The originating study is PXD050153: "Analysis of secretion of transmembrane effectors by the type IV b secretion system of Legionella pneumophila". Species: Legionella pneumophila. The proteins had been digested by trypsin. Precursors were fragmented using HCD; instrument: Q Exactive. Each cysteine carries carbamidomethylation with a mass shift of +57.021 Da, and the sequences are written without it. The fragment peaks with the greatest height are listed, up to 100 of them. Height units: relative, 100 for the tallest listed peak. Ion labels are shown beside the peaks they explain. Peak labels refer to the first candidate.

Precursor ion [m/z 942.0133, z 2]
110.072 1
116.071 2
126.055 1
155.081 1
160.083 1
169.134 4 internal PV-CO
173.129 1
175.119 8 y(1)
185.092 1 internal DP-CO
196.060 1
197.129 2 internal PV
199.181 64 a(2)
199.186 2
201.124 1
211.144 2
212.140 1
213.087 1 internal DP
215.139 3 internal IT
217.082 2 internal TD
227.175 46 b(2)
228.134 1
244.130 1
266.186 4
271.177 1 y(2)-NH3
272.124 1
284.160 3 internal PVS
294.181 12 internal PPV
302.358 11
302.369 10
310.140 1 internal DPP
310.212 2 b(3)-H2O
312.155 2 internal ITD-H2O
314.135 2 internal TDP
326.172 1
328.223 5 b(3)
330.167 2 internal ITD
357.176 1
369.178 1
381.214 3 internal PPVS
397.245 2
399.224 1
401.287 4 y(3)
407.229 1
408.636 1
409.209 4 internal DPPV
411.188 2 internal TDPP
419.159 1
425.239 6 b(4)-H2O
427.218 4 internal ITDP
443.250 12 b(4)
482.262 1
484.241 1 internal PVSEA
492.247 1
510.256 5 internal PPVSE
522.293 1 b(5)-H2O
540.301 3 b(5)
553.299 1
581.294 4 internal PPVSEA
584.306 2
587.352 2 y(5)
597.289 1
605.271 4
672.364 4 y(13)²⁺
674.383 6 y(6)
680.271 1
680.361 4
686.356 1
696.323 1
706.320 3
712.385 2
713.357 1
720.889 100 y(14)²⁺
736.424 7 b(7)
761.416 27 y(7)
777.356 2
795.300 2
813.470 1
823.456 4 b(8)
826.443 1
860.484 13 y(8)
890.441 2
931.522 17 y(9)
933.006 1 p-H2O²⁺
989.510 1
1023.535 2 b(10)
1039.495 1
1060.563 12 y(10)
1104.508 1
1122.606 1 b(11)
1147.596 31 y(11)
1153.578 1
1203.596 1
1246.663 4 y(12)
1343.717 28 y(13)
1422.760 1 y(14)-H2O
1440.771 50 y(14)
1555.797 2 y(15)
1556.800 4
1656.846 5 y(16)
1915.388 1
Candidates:
#1 IITDPPVSEAVSSGEIIR (very strong)
Monoisotopic mass: 1882.0048 Da; Precursor error: +3.9 ppm; Matched intensity: 85%; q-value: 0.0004; Measured neutral mass: 1882.012 Da; Order taken from the database: G14-E15